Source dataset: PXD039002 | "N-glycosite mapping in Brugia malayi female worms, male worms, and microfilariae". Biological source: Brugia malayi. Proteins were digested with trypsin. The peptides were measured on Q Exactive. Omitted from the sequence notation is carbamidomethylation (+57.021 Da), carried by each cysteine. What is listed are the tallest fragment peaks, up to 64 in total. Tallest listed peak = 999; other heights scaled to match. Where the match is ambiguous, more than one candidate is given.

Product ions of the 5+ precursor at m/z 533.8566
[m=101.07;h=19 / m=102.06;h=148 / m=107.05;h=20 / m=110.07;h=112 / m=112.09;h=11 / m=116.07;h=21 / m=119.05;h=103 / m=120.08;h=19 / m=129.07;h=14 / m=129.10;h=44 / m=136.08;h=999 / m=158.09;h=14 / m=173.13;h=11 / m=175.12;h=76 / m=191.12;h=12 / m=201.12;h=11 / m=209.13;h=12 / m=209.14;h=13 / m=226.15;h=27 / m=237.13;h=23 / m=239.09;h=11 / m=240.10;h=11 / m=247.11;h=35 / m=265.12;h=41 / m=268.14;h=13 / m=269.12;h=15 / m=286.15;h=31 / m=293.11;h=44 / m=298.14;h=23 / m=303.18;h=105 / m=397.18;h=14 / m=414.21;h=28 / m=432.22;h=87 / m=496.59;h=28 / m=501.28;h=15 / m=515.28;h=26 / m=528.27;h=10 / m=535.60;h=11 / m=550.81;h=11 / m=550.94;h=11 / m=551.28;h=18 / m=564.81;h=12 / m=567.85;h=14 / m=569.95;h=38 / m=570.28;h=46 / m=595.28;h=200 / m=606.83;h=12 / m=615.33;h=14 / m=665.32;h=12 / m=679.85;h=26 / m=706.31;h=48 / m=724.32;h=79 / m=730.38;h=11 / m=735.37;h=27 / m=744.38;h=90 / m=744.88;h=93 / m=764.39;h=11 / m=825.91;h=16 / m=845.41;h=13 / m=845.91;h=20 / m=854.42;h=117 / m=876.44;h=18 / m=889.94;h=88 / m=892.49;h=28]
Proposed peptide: KPTTVEHVHVTEEYGAYEYEQR
Est. probability: 99%
Chemical formula: C118H173N31O40; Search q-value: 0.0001
Matched peaks:
- 136.08: Y immonium
- 595.28: y4
- 102.06: E immonium
- 854.42: b15++
- 110.07: H immonium
- 303.18: y2
- 744.88: b13++ 13C
- 744.38: b13++
- 889.94: b16++
- 432.22: y3
- 724.32: y5
- 175.12: y1
- 706.31: y5-H2O
- 570.28: b15+++ 13C
- 293.11: EY internal
- 265.12: EY-CO internal
- 569.95: b15+++
- 286.15: y2-NH3
- 496.59: b13+++
- 892.49: b8
- 414.21: y3-H2O
- 226.15: b2
- 735.37: b13-H2O++
- 515.28: b9++
- 679.85: b12++
- 237.13: HV internal
- 298.14: y4++
- 845.91: b15-NH3++
- 101.07: Q immonium
- 551.28: b14+++ 13C
- 825.91: b14++
- 615.33: b11++
- 158.09: y1-NH3
- 129.07: GA internal
- 845.41: b15-H2O++
- 209.14: HV-CO internal
- 665.32: PTTVEH internal
- 209.13: b2-NH3
- 564.81: b10++
- 173.13: TV-CO internal
- 112.09: R-NH3 immonium
- 550.94: b14+++
- 201.12: TV internal
- 528.27: PTTVE internal